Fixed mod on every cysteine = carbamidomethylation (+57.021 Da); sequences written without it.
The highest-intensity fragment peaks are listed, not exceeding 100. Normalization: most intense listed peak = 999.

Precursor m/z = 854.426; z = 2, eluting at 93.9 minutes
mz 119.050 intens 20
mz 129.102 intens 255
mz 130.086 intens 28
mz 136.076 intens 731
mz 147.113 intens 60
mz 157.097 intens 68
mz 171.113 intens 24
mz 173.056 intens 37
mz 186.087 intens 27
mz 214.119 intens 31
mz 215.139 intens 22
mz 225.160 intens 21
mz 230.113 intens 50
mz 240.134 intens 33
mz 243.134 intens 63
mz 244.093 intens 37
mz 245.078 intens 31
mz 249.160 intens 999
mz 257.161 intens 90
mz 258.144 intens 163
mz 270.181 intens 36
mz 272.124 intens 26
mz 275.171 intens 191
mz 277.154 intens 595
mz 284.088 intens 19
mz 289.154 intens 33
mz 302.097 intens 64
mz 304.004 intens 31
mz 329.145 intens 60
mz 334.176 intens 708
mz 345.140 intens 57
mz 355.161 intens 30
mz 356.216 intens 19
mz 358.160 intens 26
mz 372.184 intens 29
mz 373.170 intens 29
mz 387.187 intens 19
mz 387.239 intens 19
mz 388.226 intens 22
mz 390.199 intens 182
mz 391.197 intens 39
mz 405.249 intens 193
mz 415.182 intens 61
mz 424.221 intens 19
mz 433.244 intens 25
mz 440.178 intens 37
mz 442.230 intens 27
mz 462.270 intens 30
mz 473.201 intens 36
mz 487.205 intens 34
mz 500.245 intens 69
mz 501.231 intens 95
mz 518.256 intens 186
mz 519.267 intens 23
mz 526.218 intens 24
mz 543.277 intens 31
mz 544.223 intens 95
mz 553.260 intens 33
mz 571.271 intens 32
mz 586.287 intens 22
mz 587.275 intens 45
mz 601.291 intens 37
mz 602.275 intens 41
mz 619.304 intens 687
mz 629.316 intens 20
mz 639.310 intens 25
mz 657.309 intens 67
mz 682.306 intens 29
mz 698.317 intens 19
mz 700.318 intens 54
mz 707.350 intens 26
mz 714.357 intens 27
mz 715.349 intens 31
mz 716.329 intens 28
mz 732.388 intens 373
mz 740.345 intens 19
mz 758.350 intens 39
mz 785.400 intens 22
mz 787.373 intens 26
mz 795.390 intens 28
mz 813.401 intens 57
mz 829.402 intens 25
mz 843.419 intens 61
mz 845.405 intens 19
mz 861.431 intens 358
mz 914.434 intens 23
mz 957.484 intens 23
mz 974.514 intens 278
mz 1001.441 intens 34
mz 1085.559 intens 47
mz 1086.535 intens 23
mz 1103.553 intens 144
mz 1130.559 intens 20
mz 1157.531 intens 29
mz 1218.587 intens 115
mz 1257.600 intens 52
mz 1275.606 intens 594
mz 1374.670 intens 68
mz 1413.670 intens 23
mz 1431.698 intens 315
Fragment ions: 129.102 y(1)-H2O+, 130.086 y(1)-NH3+, 136.076 immonium Y, 147.113 y(1)+, 157.097 int GV, 171.113 int LG, 173.056 int GD, 214.119 int GVG, 215.139 int IT, 230.113 int TQ, 243.134 int EL, 244.093 int QD, 245.078 int DE, 249.160 a(2)+, 257.161 y(2)-H2O+, 258.144 y(2)-NH3+, 270.181 int LGV, 272.124 int VGD, 275.171 y(2)+, 277.154 b(2)+, 284.088 int GDE-H2O, 302.097 int GDE, 329.145 int GVGD, 334.176 b(3)+, 345.140 int TQD, 356.216 int LEI, 358.160 int DEL, 372.184 y(3)-H2O+, 373.170 y(3)-NH3+, 390.199 y(3)+, 405.249 a(4)+, 415.182 int GDEL, 433.244 b(4)+, 473.201 int TQDQ, 487.205 int DELE, 500.245 y(4)-H2O+, 501.231 y(4)-NH3+, 518.256 y(4)+, 543.277 y(9)-H2O++, 601.291 y(5)-H2O+, 602.275 y(5)-NH3+, 619.304 y(5)+, 707.350 y(13)-H2O++, 716.329 b(7)-H2O+, 732.388 y(6)+, 829.402 b(8)-H2O+, 843.419 y(7)-H2O+, 861.431 y(7)+, 957.484 y(8)-NH3+, 974.514 y(8)+, 1086.535 y(9)-NH3+, 1103.553 y(9)+, 1218.587 y(10)+, 1257.600 y(11)-H2O+, 1275.606 y(11)+, 1374.670 y(12)+, 1431.698 y(13)+
Proposed sequence: YLGVGDELEITQDQK
Probability: 99%
Also possible: none
Modifications: none; Calculated mass: 1706.8363 Da; Intensity explained: 87%; Bond coverage: 13 of 14; Organism: Helicobacter cinaedi; Measured neutral mass: 1706.837 Da

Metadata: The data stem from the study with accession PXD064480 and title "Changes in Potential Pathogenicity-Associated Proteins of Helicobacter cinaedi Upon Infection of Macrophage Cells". Sample: Helicobacter cinaedi CCUG 18818 = ATCC BAA-847. Sample conditions: strain: ATCC BAA-847. Digestion was done with trypsin. MS/MS acquired on Q Exactive HF.